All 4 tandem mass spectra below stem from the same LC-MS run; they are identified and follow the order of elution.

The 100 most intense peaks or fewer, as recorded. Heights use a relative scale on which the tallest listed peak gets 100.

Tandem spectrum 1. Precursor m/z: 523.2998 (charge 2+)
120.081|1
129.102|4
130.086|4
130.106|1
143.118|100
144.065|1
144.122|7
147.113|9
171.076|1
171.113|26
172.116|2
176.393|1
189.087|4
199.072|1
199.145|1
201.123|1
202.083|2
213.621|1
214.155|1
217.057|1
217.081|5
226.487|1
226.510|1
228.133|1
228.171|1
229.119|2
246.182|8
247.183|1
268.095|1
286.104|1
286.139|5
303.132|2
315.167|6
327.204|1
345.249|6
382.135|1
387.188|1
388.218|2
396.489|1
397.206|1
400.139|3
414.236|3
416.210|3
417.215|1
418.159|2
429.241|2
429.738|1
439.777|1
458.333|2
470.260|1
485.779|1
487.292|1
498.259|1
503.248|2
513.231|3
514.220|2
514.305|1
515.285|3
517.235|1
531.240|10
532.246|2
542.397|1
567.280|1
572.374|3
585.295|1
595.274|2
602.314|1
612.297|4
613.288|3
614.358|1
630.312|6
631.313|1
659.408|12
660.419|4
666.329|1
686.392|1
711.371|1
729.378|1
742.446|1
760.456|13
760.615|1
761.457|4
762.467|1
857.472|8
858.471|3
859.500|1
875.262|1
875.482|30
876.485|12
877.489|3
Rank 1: GLDTSNLVVK (0.99)
PTMs: none
Error: +3.4 ppm
Matched intensity: 81%
Bond coverage: 8 of 9
Observed mass: 1044.585 Da
Labelled peaks: 129.102: y1-18; 130.086: y1-17; 130.106: y1-18 iso1; 143.118: a2; 144.122: a2 iso1; 147.113: y1; 171.076: internal TS-18; 171.113: b2; 172.116: b2 iso1; 189.087: internal TS; 199.072: internal DT-18; 199.145: internal VV; 201.123: internal LD-28; 202.083: internal SN; 217.081: internal DT; 228.133: internal NL; 228.171: y2-18; 229.119: internal LD; 246.182: y2; 247.183: y2 iso1; 286.139: b3; 303.132: internal TSN; 315.167: internal SNL; 327.204: internal NLV; 345.249: y3; 387.188: b4; 414.236: internal SNLV; 416.210: internal TSNL; 417.215: internal TSNL iso1; 418.159: internal DTSN; 429.241: y8-18^2; 429.738: y8-18^2 iso1; 458.333: y4; 485.779: y9-18^2; 572.374: y5; 659.408: y6; 742.446: y7-18; 760.456: y7; 761.457: y7 iso1; 762.467: y7 iso2; 857.472: y8-18; 858.471: y8-18 iso1; 875.482: y8; 876.485: y8 iso1; 877.489: y8 iso2

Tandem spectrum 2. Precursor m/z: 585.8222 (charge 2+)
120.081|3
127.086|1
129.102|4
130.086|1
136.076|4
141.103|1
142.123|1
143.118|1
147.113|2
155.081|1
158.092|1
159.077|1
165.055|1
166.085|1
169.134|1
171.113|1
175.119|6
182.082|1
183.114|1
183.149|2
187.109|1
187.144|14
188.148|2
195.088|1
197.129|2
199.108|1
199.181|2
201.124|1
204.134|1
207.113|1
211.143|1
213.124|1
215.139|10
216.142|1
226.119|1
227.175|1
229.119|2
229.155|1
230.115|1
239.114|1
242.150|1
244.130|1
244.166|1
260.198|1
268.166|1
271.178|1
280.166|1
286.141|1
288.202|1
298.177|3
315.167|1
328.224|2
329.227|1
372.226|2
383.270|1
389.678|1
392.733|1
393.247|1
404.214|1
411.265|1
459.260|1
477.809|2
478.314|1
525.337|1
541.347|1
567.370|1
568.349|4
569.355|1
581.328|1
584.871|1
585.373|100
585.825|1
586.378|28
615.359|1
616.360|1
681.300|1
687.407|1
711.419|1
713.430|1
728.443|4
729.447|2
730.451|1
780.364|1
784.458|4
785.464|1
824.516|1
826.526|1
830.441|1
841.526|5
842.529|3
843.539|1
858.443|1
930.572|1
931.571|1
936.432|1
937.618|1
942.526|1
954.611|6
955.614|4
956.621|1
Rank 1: LDGTPGLLAEGK (0.90)
PTMs: none
Error: +0.5 ppm
Matched intensity: 8%
Bond coverage: 7 of 11
Observed mass: 1169.630 Da
Labelled peaks: 129.102: y1-18; 130.086: y1-17; 147.113: y1; 187.109: y2-17; 201.124: a2; 204.134: y2; 229.119: b2; 286.141: b3; 315.167: y3-18; 392.733: y8^2; 404.214: y4; 585.825: parent^2; 687.407: y7; 784.458: y8; 785.464: y8 iso1; 942.526: y10

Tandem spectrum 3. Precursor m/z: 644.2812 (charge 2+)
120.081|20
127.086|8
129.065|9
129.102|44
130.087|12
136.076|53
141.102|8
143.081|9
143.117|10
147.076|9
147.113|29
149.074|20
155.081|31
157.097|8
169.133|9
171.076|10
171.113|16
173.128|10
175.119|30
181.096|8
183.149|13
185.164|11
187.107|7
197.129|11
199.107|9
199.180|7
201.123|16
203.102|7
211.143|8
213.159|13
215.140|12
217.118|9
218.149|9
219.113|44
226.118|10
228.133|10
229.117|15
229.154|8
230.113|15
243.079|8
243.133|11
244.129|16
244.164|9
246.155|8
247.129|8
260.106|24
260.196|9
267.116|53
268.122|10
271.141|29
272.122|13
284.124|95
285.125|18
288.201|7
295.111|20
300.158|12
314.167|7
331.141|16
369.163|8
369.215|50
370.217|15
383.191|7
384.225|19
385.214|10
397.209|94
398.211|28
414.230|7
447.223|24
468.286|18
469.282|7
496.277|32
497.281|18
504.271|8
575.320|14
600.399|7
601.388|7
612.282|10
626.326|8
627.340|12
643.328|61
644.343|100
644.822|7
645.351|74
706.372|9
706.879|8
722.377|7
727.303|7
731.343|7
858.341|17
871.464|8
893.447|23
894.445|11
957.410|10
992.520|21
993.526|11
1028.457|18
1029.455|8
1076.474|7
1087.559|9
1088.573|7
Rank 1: MQAVMDSC(+57.02)FAK (0.90)
PTMs: carbamidomethylation on C8
Error: +1.6 ppm
Matched intensity: 14%
Bond coverage: 7 of 10
Observed mass: 1286.548 Da
Labelled peaks: 120.081: Imm-F; 129.102: y1-18; 130.087: y1-17; 147.113: y1; 201.123: y2-17; 218.149: y2; 243.079: b2-17; 260.106: b2; 331.141: b3; 612.282: y5; 727.303: y6; 858.341: y7; 957.410: y8; 1028.457: y9; 1029.455: y9 iso1

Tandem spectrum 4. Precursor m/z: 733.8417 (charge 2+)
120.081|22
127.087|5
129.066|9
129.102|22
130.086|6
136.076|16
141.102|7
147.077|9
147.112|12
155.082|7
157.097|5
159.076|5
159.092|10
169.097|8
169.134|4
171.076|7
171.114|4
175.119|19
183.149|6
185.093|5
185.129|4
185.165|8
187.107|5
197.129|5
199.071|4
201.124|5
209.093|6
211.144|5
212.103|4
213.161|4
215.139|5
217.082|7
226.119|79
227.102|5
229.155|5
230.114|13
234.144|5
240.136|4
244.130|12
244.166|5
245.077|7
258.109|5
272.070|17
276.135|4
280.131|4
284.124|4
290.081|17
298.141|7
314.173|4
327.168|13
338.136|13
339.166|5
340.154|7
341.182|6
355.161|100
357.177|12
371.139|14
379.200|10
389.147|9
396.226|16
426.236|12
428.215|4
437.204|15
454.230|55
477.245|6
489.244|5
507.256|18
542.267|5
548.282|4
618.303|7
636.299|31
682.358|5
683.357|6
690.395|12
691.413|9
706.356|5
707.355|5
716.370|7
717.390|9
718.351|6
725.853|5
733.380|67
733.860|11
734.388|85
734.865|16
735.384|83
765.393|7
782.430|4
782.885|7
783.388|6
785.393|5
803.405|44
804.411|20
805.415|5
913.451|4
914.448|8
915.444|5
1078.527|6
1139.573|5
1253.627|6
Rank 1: EC(+57.02)VFQPGTAGWSK (0.99)
PTMs: carbamidomethylation on C2
Error: +1.9 ppm
Matched intensity: 20%
Bond coverage: 8 of 12
Observed mass: 1465.669 Da
Labelled peaks: 120.081: Imm-F; 129.102: y1-18; 130.086: y1-17; 147.112: y1; 159.092: Imm-W; 234.144: y2; 272.070: b2-18; 290.081: b2; 371.139: b3-18; 389.147: b3; 477.245: y4; 548.282: y5; 706.356: y7; 707.355: y7 iso1; 785.393: y8-18; 803.405: y8; 804.411: y8 iso1; 805.415: y8 iso2; 913.451: y9-18; 914.448: y9-17; 915.444: y9-17 iso1; 1078.527: y10

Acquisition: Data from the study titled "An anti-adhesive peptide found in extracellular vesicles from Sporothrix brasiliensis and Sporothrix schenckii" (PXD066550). In terms of species, the sample is from Sporothrix sp. EVs lyophilized, bead-lysed in 8 M urea, reduced (DTT), alkylated (iodoacetamide), trypsin-digested, stage-tip desalted; nanoLC C18 90-min gradient on Orbitrap Exploris 480, DDA with HCD. Proteolytic enzyme: trypsin. Acquisition: HCD on Orbitrap Exploris 480.